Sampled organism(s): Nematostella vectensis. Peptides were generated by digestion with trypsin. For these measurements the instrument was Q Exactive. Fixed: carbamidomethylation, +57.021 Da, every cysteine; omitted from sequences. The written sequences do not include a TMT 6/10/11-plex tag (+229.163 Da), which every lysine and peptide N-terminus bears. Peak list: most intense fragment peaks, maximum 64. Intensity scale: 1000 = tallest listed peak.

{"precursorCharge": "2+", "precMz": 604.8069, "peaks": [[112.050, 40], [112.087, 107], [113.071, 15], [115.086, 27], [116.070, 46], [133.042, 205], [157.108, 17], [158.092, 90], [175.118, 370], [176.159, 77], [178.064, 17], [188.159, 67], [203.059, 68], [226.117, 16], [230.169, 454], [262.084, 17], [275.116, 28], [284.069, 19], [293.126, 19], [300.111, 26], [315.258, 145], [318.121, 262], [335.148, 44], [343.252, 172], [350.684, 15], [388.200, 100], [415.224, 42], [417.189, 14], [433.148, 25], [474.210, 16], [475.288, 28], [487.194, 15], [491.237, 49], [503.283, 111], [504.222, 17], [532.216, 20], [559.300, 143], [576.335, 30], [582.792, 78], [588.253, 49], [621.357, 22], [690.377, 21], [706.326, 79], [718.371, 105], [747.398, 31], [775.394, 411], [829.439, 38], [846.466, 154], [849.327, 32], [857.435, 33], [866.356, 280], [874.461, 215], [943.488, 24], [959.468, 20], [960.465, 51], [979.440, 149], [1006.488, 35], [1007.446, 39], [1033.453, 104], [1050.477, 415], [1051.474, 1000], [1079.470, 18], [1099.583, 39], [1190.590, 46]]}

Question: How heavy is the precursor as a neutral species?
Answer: In daltons, 1207.599, from (m/z − 1.00728) × 2.

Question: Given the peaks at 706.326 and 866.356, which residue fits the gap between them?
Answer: Observed difference: 160.030. Matching residue: cysteine (C) with carbamidomethylation. Residue mass: 160.031.

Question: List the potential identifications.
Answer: LCTNGVCR (very strong, 99%)

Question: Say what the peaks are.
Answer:
230.17,intact tag
775.39,b5
175.12,y1
866.36,y7
318.12,y2-NH3
874.46,b6
133.04,imm. C(cam)
343.25,b1
846.47,a6
315.26,a1
503.28,b2
112.09,imm. R-NH3
718.37,b4
158.09,y1-NH3
706.33,y6
588.25,y5-NH3
491.24,y4
335.15,y2
857.44,b6-NH3
849.33,y7-NH3
747.40,a5
576.34,a3
475.29,a2
433.15,internal CTNG
690.38,a4
157.11,y1-H2O
474.21,y4-NH3
417.19,y3-NH3